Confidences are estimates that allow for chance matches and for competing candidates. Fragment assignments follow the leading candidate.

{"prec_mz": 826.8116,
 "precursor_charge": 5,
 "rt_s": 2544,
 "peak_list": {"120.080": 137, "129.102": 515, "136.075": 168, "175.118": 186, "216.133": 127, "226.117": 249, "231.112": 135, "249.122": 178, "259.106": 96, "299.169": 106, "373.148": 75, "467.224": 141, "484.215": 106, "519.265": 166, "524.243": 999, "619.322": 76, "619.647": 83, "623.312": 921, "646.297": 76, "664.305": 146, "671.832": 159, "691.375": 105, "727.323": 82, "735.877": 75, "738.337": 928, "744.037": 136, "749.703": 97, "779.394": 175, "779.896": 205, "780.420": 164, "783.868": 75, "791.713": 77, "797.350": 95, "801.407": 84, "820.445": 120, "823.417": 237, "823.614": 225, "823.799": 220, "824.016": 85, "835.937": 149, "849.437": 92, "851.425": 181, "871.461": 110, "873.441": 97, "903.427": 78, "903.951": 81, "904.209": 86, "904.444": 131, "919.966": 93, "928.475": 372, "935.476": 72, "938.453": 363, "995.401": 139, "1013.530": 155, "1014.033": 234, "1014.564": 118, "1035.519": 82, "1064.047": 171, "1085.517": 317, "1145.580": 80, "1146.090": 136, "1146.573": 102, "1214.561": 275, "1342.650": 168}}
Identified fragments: 175.118 y1 | 467.224 y3 | 524.243 y4 | 623.312 y5 | 738.337 y6 | 851.425 y7 | 938.453 y8 | 1085.517 y9 | 1214.561 y10 | 1342.650 y11 | 671.832 y11(2+) | 735.877 y12(2+) | 779.394 y13(2+) | 835.937 y14(2+) | 871.461 y15(2+) | 928.475 y16(2+) | 619.322 y16(3+) | 1013.530 y18(2+) | 1064.047 y19(2+) | 1145.580 y20(2+) | 849.437 y22(3+) | 797.350 b6 | 919.966 y16-NH3(2+) | 259.106 b2-H2O | 373.148 b3-H2O | 664.305 b5-H2O | 995.401 b8-H2O | 727.323 b12-H2O(2+) | 783.868 b13-H2O(2+) | 249.122 a2 | 823.417 p-NH3(5+) | 216.133 internal-SK | 299.169 internal-INA | 120.080 F immonium | 136.075 Y immonium | 779.896 y13(2+) 13C | 823.614 p-NH3(5+) 13C | 1014.033 y18(2+) 13C | 1146.090 y20(2+) 13C
Shortlist:
1. EFNKYDTDGSKWIKQYTGINAISKKEFSIDVGYER (very high)
Mods: none
Calculated mass: 4129.0433 Da
Explained intensity: 73%
Bond coverage: 20 of 34
Order not shown by the fragments: E1-D6, T7-I13, K14-Q15, G18-I19, Y33-E34

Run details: In terms of species, the sample is from Homo sapiens. The protease used was trypsin. Fragmentation used: HCD.